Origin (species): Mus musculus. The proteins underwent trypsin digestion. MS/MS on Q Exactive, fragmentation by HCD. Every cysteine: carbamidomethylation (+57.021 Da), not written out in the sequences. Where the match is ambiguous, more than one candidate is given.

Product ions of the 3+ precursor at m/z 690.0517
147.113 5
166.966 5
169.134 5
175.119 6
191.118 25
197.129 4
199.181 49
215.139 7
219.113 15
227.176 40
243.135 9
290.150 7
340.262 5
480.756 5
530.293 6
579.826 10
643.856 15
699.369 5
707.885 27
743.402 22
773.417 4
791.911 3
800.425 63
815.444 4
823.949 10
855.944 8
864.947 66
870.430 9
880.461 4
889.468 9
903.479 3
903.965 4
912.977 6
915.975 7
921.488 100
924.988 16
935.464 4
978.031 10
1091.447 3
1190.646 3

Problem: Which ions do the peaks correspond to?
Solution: 175.119 y_1 +R, 480.756 y_8^2, 530.293 y_9^2 +V, 579.826 y_10^2 +V, 643.856 y_11^2 +Q, 707.885 y_12^2 +Q, 743.402 y_13^2 +A, 800.425 y_14^2 +N, 864.947 y_15^2 +E, 921.488 y_16^2 +L, 978.031 y_17^2 +L, 227.176 b_2 +LL, 340.262 b_3 +L, 699.369 y_12-NH3^2, 791.911 y_14-NH3^2, 855.944 y_15-H2O^2, 912.977 y_16-NH3^2, 199.181 a_2, 215.139 int. LE-CO, 243.135 int. LE

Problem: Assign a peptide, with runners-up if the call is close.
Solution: LLLENAQQVVLVCARGER (confidence 99%)

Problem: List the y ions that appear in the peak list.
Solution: y1, y8, y9, y10, y11, y12, y13, y14, y15, y16 and y17.

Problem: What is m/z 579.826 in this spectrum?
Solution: That's y_10^2 at m/z 579.826, in other words the last 10 residues (VVLVCARGER), charge 2+.

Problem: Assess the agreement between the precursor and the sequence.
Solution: By calculation the m/z is 690.0492, which means an error of +3.6 ppm.

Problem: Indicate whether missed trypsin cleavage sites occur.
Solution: 1 missed: after R15.